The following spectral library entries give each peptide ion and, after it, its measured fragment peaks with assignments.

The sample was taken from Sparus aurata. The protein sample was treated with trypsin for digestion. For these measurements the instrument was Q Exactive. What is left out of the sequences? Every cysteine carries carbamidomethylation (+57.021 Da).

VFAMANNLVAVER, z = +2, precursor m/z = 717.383
101.071: 18
102.055: 11 [imm. E]
104.052: 17 [imm. M]
110.071: 16
120.080: 60 [imm. F]
129.101: 34
130.086: 16
136.075: 100
147.112: 31
159.091: 16
173.127: 12
175.118: 31 [y1]
187.143: 11
199.179: 12
201.122: 17
203.084: 11 [internal-AM]
219.148: 42 [a2]
230.076: 22
247.142: 47 [b2]
248.159: 13
251.101: 21
279.096: 15
318.179: 32 [b3]
394.122: 42
426.196: 12
434.258: 12
474.264: 18 [y4]
505.273: 16
573.330: 21 [y5]
686.414: 21 [y6]
696.341: 11
767.373: 17
800.459: 11 [y7]
838.410: 19
876.359: 14
909.445: 29
914.498: 27 [y8]
985.535: 45 [y9]
1116.576: 27 [y10]
1187.608: 34 [y11]
Reliability: 99%

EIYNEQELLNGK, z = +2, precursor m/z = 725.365
108.664: 16
110.497: 15
116.499: 14
120.081: 25
121.934: 14
128.314: 16
136.076: 97 [imm. Y]
144.320: 18
147.112: 21 [y1]
147.191: 18
161.254: 16
170.118: 16
187.200: 17
200.139: 16
204.134: 35 [y2]
215.139: 100 [a2]
243.134: 24 [b2]
252.259: 17
260.197: 16
274.763: 18
295.570: 16
297.435: 17
301.150: 18 [y3-NH3]
318.176: 25 [y3]
341.788: 16
364.351: 16
383.497: 17
431.261: 28 [y4]
501.447: 15
513.773: 15
768.622: 17
785.780: 20
801.441: 26 [y7]
942.901: 17
967.553: 18
1089.720: 22
1209.730: 20
Reliability: 99%

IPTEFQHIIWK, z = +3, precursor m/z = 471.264
102.055: 13 [imm. E]
110.071: 47 [imm. H]
120.080: 52 [imm. F]
129.102: 39 [y1-H2O]
130.065: 26
130.086: 23 [y1-NH3]
132.080: 12
136.075: 39
147.112: 36 [y1]
159.091: 70 [imm. W]
170.059: 34
171.112: 22
175.118: 35
199.107: 12
199.179: 19
231.096: 14
233.163: 11
246.155: 18
249.158: 11
255.148: 29
267.115: 14
272.174: 53
300.169: 12
333.190: 39 [y2]
370.669: 15
432.218: 17
433.565: 27 [y10+++]
446.274: 17 [y3]
463.264: 12
548.316: 13
559.357: 11 [y4]
586.362: 13
601.318: 18 [y9++]
622.327: 14
643.385: 100
696.414: 13 [y5]
716.425: 11
740.331: 13 [internal-PTEFQH]
756.468: 46
853.416: 12 [b7]
Reliability: 99%